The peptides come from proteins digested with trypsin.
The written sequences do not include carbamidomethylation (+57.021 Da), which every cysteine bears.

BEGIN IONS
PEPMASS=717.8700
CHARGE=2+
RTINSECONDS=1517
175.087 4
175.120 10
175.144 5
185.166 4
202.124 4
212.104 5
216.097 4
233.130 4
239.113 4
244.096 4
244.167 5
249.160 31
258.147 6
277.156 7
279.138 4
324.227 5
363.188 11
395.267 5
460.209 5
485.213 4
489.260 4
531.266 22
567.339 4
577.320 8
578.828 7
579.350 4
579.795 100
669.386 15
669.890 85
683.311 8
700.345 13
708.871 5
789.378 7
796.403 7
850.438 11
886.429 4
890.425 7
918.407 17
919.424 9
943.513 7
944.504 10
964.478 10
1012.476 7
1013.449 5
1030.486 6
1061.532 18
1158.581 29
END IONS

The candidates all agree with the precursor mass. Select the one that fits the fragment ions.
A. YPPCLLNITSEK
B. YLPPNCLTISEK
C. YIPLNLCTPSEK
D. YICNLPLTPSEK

B: YLPPNCLTISEK.

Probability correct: 0.99
Ions assigned:
y10^2	579.795
a2	249.160
y10	1158.581
y9^2	531.266
y9	1061.532
y7	850.438
y3	363.188
y8	964.478
y5	577.320
b2	277.156
y2-18	258.147
int(PN)	212.104